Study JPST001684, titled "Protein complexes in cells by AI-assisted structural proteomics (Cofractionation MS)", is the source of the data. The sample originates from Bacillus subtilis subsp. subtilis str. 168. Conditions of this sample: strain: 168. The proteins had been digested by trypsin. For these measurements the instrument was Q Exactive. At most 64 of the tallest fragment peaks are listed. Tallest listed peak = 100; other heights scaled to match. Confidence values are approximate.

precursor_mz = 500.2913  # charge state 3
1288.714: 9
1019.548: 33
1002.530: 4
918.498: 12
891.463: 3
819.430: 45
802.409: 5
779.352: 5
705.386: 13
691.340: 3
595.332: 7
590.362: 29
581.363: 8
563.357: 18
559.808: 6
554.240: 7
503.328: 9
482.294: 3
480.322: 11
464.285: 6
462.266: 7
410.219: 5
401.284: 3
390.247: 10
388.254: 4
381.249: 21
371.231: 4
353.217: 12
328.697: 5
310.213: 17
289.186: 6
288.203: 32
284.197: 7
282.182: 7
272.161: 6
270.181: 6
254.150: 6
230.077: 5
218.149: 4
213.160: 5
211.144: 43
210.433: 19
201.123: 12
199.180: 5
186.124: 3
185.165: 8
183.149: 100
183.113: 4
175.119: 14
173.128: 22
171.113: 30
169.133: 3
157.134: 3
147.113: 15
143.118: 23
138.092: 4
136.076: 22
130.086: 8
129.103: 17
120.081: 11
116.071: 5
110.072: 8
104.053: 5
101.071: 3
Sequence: PIVAVTVNDSISRK, 0.99
Modified residues: none | Elemental formula: C65H115N19O21 | Mass error: +0.4 ppm | Matched intensity: 74% | Bond coverage: 11 of 13 | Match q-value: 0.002 | Precursor neutral mass: 1497.852 Da | Termini: one end was not made by the enzyme | Order not fixed by the main ion series: P1-I2, S12-R13
Peak labels:
147.113  y1
390.247  y3
503.328  y4
590.362  y5
705.386  y6
819.430  y7
410.219  y7++
918.498  y8
1019.548  y9
559.808  y10++
595.332  y11++
1288.714  y12
211.144  b2
310.213  b3
381.249  b4
480.322  b5
581.363  b6
129.103  y1-H2O
130.086  y1-NH3
802.409  y7-NH3
1002.530  y9-NH3
563.357  b6-H2O
183.149  a2
143.118  internal VA-CO
171.113  internal VA
173.128  internal VT-CO
183.113  internal VT-H2O
185.165  internal IV-CO
201.123  internal VT
213.160  internal IV
230.077  internal ND
254.150  internal AVT-H2O
270.181  internal VAV
272.161  internal AVT
284.197  internal IVA
371.231  internal VAVT